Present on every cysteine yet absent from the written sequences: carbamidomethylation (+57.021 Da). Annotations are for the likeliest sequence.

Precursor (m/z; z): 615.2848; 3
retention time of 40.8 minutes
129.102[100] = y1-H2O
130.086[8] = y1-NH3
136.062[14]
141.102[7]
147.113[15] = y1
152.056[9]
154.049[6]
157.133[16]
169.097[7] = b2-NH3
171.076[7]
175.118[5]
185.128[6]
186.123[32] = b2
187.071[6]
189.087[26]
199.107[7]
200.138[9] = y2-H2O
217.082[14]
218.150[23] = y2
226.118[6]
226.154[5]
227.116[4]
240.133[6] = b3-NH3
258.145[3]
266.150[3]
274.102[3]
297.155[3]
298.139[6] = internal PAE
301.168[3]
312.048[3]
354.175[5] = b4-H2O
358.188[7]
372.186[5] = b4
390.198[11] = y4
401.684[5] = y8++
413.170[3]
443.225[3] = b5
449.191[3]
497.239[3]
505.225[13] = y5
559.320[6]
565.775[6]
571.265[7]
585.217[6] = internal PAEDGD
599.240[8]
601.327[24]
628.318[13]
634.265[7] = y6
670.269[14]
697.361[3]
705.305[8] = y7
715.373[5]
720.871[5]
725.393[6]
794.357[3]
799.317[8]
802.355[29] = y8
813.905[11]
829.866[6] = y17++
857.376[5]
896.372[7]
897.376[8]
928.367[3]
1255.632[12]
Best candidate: GKADAGKDANNPAEDGDAK [high, 99%]
Modified residues: none
Chemical formula: C73H118N24O32
Calculated monoisotopic mass: 1842.8344 Da
Mass error: -1.0 ppm
Bonds covered: 10 of 18
From protein: Non-histone chromosomal protein HMG-17 (Hmgn2, P18437)
Location: 58-76
Protein's organism: Rattus norvegicus
Observed mass: 1842.833 Da
Order not shown by the fragments: G1-K2, A3-D4, G6-N11, G16-D17

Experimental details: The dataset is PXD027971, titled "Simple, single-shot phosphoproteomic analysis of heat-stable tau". Species listed for the study: Macaca mulatta and Rattus norvegicus. Recorded for this sample: material: dorsolateral prefrontal cortex; time: 28.6 years of age; age group: aged; extract: heat-stable fraction, TiO2 phosphopeptide enrichment. Proteins were proteolysed with trypsin. Spectra from Q Exactive.